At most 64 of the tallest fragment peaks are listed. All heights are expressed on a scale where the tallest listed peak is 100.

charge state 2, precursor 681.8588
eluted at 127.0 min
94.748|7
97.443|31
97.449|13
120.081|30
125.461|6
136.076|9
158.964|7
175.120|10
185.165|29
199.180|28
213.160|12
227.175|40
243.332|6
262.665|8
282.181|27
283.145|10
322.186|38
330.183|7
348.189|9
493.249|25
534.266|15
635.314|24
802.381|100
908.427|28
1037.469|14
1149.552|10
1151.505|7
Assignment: ILVEC(cam)LTPDFR
Confidence in the match: 99%
Error: +1.3 ppm | Source protein: Lipoyl synthase, mitochondrial (Lias, Q99M04) | Measured neutral mass: 1361.703 Da
Interpreted peaks: {"y1": 175.120, "y2": 322.186, "y4": 534.266, "y5": 635.314, "y7": 908.427, "y8": 1037.469, "b2": 227.175, "a2": 199.180, "internal-LV-CO": 185.165, "internal-LV": 213.160, "Imm-F": 120.081}

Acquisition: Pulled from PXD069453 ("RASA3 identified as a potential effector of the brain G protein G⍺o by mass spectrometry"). Sample source (organism): Mus musculus. Conditions of this sample: material: whole brain lysate immunoprecipitate; treatment: control IgG IP; extract: gel plug in-gel tryptic digest. The proteins were cleaved with trypsin. Which instrument and fragmentation? Q Exactive Plus and HCD.